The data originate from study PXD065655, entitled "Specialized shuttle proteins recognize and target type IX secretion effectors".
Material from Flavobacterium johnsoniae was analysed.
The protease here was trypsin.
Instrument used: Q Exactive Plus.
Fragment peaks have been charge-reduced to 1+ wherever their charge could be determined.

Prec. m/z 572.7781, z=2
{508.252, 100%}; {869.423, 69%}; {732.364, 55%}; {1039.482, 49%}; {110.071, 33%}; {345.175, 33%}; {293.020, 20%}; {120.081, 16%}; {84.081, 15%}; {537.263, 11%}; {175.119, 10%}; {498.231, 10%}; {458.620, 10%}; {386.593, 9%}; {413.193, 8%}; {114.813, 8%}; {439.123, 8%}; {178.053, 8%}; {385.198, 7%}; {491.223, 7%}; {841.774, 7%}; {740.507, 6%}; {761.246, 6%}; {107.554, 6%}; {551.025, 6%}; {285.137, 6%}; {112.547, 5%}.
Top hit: AGFHGEKNER - 0.90
Monoisotopic mass: 1143.5421 Da
Bonds covered: 4 of 9
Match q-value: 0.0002
Species: Flavobacterium johnsoniae
Peak identities:
175.119  y1 +R
732.364  y6
869.423  y7 +H
537.263  y9 2+ +GF
413.193  b4
385.198  a4
84.081  Imm-K-NH3
110.071  Imm-H
120.081  Imm-F